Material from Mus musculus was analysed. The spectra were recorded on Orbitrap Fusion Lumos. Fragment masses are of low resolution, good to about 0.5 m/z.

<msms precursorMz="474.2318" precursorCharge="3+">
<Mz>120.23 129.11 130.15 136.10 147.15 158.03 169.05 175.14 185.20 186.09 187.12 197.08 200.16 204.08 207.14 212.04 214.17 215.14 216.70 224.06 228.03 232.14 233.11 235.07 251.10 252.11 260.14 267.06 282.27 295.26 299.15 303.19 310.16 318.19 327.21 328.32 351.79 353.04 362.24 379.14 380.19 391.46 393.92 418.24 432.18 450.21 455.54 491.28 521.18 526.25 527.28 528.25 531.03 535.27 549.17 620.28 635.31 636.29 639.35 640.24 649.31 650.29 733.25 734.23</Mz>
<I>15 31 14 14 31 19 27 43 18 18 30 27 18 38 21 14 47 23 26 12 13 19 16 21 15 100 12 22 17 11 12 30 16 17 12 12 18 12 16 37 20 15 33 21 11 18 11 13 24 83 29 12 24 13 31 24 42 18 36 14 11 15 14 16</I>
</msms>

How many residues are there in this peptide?
The peptide is 12 residues long.

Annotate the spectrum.
y1 +R 175.14
y2 +G 232.14
y3 +F 379.14
y4 +F 526.25
y5 +I 639.35
y6++ +M[Oxidation] 393.92
b2 +HN 252.11
b4 +PT 450.21
b5 +A 521.18
b6 +N 635.31
b6++ 318.19
y2-H2O 214.17
b2-NH3 235.07
b4-H2O 432.18
a2 224.06
y4 13C 527.28
b6 13C 636.29
y5 13C 640.24

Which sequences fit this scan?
{"HNPTANM[Oxidation]IFFGR": "99%"}